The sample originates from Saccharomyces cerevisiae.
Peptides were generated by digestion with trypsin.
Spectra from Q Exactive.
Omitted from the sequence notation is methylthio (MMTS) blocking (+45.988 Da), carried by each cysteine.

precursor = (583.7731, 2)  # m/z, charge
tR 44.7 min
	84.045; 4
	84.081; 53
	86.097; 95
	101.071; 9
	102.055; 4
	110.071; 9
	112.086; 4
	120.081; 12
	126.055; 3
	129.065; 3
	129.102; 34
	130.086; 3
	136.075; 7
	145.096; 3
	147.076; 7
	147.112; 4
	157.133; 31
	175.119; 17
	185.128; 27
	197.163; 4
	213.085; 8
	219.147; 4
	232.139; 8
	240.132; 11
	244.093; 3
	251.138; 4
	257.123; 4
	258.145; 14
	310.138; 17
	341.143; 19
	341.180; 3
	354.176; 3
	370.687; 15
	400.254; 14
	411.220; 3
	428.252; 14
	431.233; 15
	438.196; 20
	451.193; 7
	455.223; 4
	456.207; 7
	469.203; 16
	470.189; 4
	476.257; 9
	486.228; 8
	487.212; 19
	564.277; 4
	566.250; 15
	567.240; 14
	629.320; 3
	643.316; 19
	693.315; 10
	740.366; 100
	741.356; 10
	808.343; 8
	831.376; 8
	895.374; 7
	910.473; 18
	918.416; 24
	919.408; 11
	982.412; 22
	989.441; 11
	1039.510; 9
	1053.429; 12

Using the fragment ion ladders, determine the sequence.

Neutral precursor mass: 1165.532 Da, from m/z 583.7731 at charge 2+.

We read the y series from the C-terminus, starting from water plus a proton (19.018):
y1 175.119: +156.101 = R
y3 451.193: +276.074 = a gap, perhaps E + M(+15.99)
y4 564.277: +113.084 = L/I
y5 693.315: +129.038 = E
y6 808.343: +115.028 = D
y7 895.374: +87.031 = S
y8 982.412: +87.038 = S
Between the last y ion and the whole peptide (MH+): 184.13 = a gap, perhaps A + L/I

From these steps alone: (184.13 Da)SSDEL(276.074 Da)R. L = Leu or Ile.

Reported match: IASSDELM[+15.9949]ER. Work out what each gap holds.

Gap 184.13 -> IA (184.121)
Gap 276.074 -> M[+15.9949]E (276.078)
Calculated mass 1165.529 Da; observed 1165.532 Da.

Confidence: near certain, 99%
Ion assignments: 84.05 -> imm(E-H2O), 86.10 -> imm(L/I), 102.06 -> imm(E), 112.09 -> imm(R-NH3), 157.13 -> a2, 175.12 -> y1, 185.13 -> b2, 341.18 -> b4-H2O, 451.19 -> y3, 456.21 -> b5-H2O, 564.28 -> y4, 629.32 -> y5-CH4SO, 693.32 -> y5, 808.34 -> y6, 831.38 -> y7-CH4SO, 895.37 -> y7, 982.41 -> y8, 989.44 -> y9-CH4SO, 1053.43 -> y9